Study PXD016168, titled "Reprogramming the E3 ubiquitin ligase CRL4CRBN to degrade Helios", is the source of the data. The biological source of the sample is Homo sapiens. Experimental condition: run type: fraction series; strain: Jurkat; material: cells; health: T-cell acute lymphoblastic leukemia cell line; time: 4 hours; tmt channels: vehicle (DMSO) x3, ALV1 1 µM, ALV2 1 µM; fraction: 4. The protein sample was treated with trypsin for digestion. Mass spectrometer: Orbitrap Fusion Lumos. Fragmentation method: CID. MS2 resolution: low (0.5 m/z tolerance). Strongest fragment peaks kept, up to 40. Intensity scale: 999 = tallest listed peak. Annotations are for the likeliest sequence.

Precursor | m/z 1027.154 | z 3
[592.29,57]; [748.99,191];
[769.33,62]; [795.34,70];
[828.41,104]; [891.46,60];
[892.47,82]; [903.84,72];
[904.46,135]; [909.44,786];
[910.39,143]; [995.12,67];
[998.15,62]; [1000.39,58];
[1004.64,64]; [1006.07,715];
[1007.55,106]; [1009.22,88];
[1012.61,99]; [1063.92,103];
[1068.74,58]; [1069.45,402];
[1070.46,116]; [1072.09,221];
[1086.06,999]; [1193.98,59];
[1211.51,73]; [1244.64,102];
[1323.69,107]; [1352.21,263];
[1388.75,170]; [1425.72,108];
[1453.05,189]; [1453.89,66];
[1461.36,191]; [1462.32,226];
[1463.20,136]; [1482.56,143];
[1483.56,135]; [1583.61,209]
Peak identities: 592.29 b3; 748.99 b11 2+; 795.34 y7-NH3; 891.46 y8-H2O; 892.47 y8-NH3; 909.44 y8; 910.39 y8 iso1; 1006.07 y18 2+; 1012.61 b16-H2O 2+; 1063.92 y19 2+; 1069.45 b7; 1070.46 b7 iso1; 1086.06 b17 2+; 1193.98 y21 2+; 1211.51 b20 2+; 1244.64 y22 2+; 1323.69 y12 or b10-NH3; 1352.21 y24 2+; 1388.75 b23 2+; 1453.05 b24 2+; 1583.61 y14
Peptide matches:
#1 (tmt)-FSQTC(cam)TDLTGRPYPGMEPPGPQEER (good)
Modified residues: a TMT 6/10/11-plex tag on the N-terminus and carbamidomethylation on C5
Formula: C129[13C]4H204N35[15N]O44S2
Share of listed intensity explained: 70%
Bond coverage: 10 of 24
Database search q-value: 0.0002
Protein's organism: Homo sapiens